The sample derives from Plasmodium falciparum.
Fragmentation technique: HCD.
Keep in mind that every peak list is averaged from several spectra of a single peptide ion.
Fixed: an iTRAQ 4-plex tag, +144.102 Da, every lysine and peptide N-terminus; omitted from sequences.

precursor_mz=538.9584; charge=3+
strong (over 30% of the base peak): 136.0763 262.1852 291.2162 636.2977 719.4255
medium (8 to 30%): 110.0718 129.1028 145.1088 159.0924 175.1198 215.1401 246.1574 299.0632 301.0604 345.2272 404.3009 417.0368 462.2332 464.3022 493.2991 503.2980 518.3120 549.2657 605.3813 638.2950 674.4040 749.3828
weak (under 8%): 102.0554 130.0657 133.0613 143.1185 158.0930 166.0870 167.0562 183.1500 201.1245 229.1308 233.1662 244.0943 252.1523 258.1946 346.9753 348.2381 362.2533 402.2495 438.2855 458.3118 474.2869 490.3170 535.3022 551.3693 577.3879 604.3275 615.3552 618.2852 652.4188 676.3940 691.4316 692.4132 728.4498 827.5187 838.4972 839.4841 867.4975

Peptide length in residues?
A total of 13 residues.

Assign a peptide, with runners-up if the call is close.
LSFINFISSSEAR
Estimated confidence: 99%
Not ruled out: none in contention

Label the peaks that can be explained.
y6 636.30; b5 719.43; b4 605.38; y2 246.16; y1 175.12; y5 549.27; y7 749.38; tag ion 145.11; a3 464.30; y4 462.23; b2 345.23; b1 258.19; b3-H2O 474.29; y2-NH3 229.13; imm. E 102.06; y6-H2O 618.29; a4 577.39; y1-NH3 158.09; a5 691.43

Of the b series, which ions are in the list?
b1, b2, b4 and b5.

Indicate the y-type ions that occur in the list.
y1, y2, y4, y5, y6 and y7.

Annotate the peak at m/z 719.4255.
Peak at m/z 719.4255, assigned b5: the first 5 residues (LSFIN), charge 1+.